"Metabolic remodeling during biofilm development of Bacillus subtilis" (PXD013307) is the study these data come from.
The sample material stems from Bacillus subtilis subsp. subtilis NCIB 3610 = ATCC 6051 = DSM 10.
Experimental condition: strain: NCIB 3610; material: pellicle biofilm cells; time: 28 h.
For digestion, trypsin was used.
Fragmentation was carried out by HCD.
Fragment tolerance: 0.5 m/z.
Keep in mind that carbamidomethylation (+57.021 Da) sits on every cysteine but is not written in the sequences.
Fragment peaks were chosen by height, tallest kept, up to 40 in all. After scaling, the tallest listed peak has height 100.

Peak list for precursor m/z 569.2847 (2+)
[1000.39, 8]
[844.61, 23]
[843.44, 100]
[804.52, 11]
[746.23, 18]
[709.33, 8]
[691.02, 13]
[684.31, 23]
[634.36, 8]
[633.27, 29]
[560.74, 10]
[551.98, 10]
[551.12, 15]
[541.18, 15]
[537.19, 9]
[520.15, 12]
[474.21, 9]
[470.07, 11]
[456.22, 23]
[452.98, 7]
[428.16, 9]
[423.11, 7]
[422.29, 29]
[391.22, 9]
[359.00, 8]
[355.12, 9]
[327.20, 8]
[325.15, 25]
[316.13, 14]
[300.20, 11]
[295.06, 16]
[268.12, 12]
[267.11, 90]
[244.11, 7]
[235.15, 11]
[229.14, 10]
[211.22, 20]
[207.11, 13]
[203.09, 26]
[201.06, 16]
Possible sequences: {"M(+15.99)FPILETDR": 0.99}
Modifications: oxidation on M1 | Calculated monoisotopic mass: 1136.5536 Da | Explained intensity: 47% | Organism: Bacillus subtilis | Residues the ladder does not order: M1-F2, T7-R9
Assigned peaks:
[1000.39, 8] unassigned
[844.61, 23] y7 13C
[843.44, 100] y7
[804.52, 11] unassigned
[746.23, 18] y6
[709.33, 8] unassigned
[691.02, 13] unassigned
[684.31, 23] unassigned
[634.36, 8] y5 13C
[633.27, 29] y5
[560.74, 10] unassigned
[551.98, 10] unassigned
[551.12, 15] unassigned
[541.18, 15] unassigned
[537.19, 9] unassigned
[520.15, 12] y4
[474.21, 9] unassigned
[470.07, 11] unassigned
[456.22, 23] unassigned
[452.98, 7] unassigned
[428.16, 9] unassigned
[423.11, 7] unassigned
[422.29, 29] y7++
[391.22, 9] y3
[359.00, 8] unassigned
[355.12, 9] unassigned
[327.20, 8] unassigned
[325.15, 25] unassigned
[316.13, 14] unassigned
[300.20, 11] unassigned
[295.06, 16] b2
[268.12, 12] unassigned
[267.11, 90] a2
[244.11, 7] unassigned
[235.15, 11] unassigned
[229.14, 10] unassigned
[211.22, 20] unassigned
[207.11, 13] unassigned
[203.09, 26] unassigned
[201.06, 16] unassigned